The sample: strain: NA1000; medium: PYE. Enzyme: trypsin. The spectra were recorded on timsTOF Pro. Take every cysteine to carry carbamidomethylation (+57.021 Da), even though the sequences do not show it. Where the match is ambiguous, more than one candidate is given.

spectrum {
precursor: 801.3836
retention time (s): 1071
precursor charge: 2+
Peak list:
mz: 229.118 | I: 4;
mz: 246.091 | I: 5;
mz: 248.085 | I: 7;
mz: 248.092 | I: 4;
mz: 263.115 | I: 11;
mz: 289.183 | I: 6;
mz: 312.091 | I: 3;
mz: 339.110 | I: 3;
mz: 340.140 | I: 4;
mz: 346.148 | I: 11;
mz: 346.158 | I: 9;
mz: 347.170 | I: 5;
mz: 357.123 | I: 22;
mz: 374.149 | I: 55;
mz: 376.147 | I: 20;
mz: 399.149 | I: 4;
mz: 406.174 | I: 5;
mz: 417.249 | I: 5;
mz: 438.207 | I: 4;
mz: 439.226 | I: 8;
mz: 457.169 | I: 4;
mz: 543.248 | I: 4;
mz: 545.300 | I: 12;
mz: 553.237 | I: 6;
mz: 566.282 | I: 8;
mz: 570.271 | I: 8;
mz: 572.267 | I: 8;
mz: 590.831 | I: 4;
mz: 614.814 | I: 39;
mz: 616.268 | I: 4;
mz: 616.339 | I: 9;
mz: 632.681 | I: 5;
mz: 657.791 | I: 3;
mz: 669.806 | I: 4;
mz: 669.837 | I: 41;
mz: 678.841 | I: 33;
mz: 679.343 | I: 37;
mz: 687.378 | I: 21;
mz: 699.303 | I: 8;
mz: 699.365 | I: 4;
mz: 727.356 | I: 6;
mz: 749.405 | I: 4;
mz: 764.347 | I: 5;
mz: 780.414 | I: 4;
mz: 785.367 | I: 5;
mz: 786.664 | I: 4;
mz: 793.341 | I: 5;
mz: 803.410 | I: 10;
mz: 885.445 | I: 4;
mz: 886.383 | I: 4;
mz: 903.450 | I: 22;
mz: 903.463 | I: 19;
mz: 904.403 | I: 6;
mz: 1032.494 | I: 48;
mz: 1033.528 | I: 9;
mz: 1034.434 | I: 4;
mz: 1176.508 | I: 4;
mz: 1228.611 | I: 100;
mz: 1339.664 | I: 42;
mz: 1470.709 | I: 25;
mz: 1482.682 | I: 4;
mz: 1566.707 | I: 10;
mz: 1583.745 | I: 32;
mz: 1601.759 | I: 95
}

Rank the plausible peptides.
  MNQPVETDAAQQAAK - 0.99

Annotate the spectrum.
mz,ion
229.118,internal-VE
246.091,b2
289.183,y3
346.158,a3
357.123,b3-NH3
374.149,b3
417.249,y4
439.226,internal-NQPV
545.300,y5
553.237,b5-NH3
566.282,y11^2+
570.271,b5
614.814,y12^2+
616.339,y6
669.837,y13-H2O^2+
678.841,y13^2+
679.343,y13^2+ isotope
687.378,y7
699.303,b6
727.356,y14-NH3^2+
785.367,y8-NH3
885.445,y9-H2O
903.450,y9
1032.494,y10
1228.611,y12
1339.664,y13-NH3
1470.709,y14
1601.759,precursor

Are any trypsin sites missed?
Zero.

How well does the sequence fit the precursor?
The deviation from the calculated m/z of 801.3830 is +0.7 ppm.